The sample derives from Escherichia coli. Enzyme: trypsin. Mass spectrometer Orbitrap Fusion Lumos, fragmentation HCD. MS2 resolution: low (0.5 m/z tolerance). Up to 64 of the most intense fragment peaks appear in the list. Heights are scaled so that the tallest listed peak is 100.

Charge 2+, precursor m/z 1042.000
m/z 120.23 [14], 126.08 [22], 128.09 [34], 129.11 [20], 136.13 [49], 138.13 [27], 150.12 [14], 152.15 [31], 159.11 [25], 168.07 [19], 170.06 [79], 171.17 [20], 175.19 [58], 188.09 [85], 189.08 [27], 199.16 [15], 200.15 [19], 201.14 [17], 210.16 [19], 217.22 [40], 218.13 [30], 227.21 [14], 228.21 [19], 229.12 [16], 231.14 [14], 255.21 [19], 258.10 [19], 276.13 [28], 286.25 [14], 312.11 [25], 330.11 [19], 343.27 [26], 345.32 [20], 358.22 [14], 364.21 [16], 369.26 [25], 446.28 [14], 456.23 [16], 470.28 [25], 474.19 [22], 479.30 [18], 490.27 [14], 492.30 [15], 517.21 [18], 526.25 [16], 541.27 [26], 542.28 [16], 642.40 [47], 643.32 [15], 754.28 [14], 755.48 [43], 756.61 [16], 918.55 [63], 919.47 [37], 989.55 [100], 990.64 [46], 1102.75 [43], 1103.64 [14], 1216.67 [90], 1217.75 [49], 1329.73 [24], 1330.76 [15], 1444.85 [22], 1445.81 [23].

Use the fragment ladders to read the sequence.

The precursor appears at m/z 1042.000 with charge 2+; its neutral mass is 2081.985 Da.

For the y series, read from the C-terminus and start from water plus a proton (19.018):
y1 175.19: +156.17 = R
y2 312.11: +136.92 = H
y3 369.26: +57.15 = G
y4 470.28: +101.02 = T
y5 541.27: +70.99 = A
y6 642.40: +101.13 = T
y7 755.48: +113.08 = L/I
y8 918.55: +163.07 = Y
y9 989.55: +71.00 = A
y10 1102.75: +113.20 = L/I
y11 1216.67: +113.92 = N
y12 1329.73: +113.06 = L/I
y13 1444.85: +115.12 = D
Step from the last y ion to MH+: 638.14 = a stretch that the mass alone does not identify

For the b series, read from the N-terminus and start from a proton (1.007):
b(n) 276.13: +275.12 = perhaps C(+57.02) + D, or F + K/Q, or K/Q + M(+15.99) (order unknown)
b(n) 492.30: +216.17 = perhaps D + T, or E + S (order unknown)
b(n) 754.28: +261.98 = perhaps D + F, or D + M(+15.99), or M + M, or V + Y (order unknown)

From b 492.30, y 1444.85 and the neutral mass: 146.85 = F

The steps fix [275.12 Da][216.17 Da]FDLNLAYLTATGHR, where a mass stands for residues that they leave open. Each L may be isoleucine.

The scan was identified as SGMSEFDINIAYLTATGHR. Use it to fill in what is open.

SGM weighs 275.094, for the gap of 275.12.
SE weighs 216.075, for the gap of 216.17.
Its calculated mass is 2081.984 Da, and the precursor gives 2081.985.

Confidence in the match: very strong
Peak identities:
175.19  y1
312.11  y2
369.26  y3
470.28  y4
541.27  y5
642.40  y6
755.48  y7
918.55  y8
989.55  y9
1102.75  y10
1216.67  y11
1329.73  y12
1444.85  y13
276.13  b3
492.30  b5
754.28  b7
258.10  b3-H2O
474.19  b5-H2O
120.23  immonium F
136.13  immonium Y
643.32  y6 isotope
756.61  y7 isotope
919.47  y8 isotope
990.64  y9 isotope
1103.64  y10 isotope
1217.75  y11 isotope
1330.76  y12 isotope
1445.81  y13 isotope